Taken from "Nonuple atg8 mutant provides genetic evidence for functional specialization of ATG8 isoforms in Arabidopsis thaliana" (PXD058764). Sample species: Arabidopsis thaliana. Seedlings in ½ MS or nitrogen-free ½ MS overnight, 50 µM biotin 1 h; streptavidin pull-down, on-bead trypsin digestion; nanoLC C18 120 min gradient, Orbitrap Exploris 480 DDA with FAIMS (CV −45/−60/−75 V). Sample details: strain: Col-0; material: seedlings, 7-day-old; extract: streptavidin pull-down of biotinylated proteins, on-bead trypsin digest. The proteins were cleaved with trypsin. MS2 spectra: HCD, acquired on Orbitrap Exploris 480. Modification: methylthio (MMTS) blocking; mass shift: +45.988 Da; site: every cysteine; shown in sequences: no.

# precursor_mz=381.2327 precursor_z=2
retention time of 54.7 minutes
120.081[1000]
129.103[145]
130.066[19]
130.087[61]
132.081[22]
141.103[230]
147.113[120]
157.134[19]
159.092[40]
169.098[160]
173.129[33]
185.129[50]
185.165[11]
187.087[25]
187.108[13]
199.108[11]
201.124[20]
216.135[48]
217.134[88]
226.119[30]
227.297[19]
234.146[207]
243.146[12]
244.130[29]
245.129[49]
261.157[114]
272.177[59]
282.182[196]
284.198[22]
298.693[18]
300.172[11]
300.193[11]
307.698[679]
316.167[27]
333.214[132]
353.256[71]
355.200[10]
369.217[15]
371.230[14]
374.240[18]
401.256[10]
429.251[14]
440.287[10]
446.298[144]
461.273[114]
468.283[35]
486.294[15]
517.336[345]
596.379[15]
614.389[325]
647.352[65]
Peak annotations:
* 120.081 = immonium F
* 129.103 = y1-H2O+
* 130.087 = y1-NH3+
* 141.103 = int PA-CO
* 147.113 = y1+
* 157.134 = int AL-CO
* 169.098 = int PA
* 185.129 = int AL
* 187.108 = int VS
* 216.135 = y2-H2O+
* 217.134 = a2+
* 234.146 = y2+
* 245.129 = b2+
* 282.182 = int PAL
* 284.198 = int ALV
* 298.693 = y6-H2O++
* 300.193 = int LVS
* 307.698 = y6++
* 316.167 = b3+
* 333.214 = y3+
* 371.230 = int ALVS
* 401.256 = a4+
* 429.251 = b4+
* 446.298 = y4+
* 468.283 = int PALVS
* 517.336 = y5+
* 596.379 = y6-H2O+
* 614.389 = y6+
Suggested sequence: FPALVSK
Probability correct: 99%
Also possible: none
Modified residues: none
Calculated mass: 760.4483 Da
Share of listed intensity explained: 84%
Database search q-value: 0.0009